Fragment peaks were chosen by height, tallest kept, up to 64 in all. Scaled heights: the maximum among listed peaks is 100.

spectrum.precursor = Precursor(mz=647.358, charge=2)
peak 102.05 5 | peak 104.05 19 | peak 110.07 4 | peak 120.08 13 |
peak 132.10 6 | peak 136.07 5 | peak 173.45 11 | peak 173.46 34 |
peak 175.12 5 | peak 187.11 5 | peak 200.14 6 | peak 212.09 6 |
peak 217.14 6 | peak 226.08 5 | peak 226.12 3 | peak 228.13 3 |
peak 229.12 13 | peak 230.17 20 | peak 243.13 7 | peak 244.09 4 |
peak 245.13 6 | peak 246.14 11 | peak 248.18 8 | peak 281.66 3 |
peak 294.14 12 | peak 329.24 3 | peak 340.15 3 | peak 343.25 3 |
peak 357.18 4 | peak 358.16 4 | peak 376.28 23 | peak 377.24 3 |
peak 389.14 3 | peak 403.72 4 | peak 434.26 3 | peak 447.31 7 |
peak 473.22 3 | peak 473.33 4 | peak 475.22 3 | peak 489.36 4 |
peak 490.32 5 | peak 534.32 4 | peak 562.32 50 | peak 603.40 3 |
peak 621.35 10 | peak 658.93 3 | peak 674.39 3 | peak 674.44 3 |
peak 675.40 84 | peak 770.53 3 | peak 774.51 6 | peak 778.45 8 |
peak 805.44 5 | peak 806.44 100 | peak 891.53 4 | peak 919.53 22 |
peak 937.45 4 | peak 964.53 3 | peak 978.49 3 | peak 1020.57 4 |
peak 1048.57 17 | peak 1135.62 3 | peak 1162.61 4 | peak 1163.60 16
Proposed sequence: (tmt)-FGQIMIENL, 99%
Formula: C56[13C]4H97N12[15N]O16S | Bonds covered: 8 of 8 | Protein match: Leucine carboxyl methyltransferase 1 (LCMT1, Q9UIC8) | Protein positions: 237-245 | Species: Homo sapiens | Specificity: one end was not made by the enzyme
Annotated peaks: 102.05 [immonium E] | 104.05 [immonium M] | 120.08 [immonium F] | 132.10 [y1+] | 217.14 [int(IM-CO)] | 226.08 [int(EN-H2O)] | 228.13 [y2-H2O+] | 229.12 [y2-NH3+] | 230.17 [whole tag] | 243.13 [int(IE)] | 244.09 [int(EN)] | 245.13 [int(IM)] | 246.14 [y2+] | 357.18 [y3-H2O+] | 358.16 [y3-NH3+] | 377.24 [b1+] | 434.26 [b2+] | 534.32 [a3+] | 562.32 [b3+] | 675.40 [b4+] | 778.45 [a5+] | 806.44 [b5+] | 891.53 [a6+] | 919.53 [b6+] | 1020.57 [a7+] | 1048.57 [b7+] | 1162.61 [b8+]

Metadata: Source species: Homo sapiens. Experimental condition: material: sperm from semen; clinical group: normal. Proteins were subjected to digestion with trypsin. Tandem mass spectra were obtained on Orbitrap Fusion by means of HCD fragmentation.